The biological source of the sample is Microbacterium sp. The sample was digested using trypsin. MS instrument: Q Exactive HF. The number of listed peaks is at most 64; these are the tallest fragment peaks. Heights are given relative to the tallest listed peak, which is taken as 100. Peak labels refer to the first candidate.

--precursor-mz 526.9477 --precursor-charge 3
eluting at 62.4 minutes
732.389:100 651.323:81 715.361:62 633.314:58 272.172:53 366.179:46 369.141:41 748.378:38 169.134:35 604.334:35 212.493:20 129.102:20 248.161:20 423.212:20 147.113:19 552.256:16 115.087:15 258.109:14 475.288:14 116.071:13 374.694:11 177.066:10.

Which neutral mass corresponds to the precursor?
Multiplying (m/z − 1.00728) by 3 gives a neutral mass of 1577.821 Da.

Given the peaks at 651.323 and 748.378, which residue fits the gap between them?
The difference is 97.055, which corresponds to proline (P), residue mass 97.053.

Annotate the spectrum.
{"147.113": "y1 +K", "248.161": "y2 +T", "475.288": "y4 +QV", "604.334": "y5 +E", "732.389": "y6 +Q", "423.212": "b3 +VWH", "651.323": "b5 +LD", "748.378": "b6 +P", "374.694": "b6++", "129.102": "y1-H2O", "116.071": "y2-NH3++", "715.361": "y6-NH3", "633.314": "b5-H2O", "258.109": "internal QE", "366.179": "internal HLD", "552.256": "internal WHLD"}

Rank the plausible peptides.
VWHLDPVQEQVTK - 99%

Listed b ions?
b3, b5 and b6.

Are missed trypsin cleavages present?
No.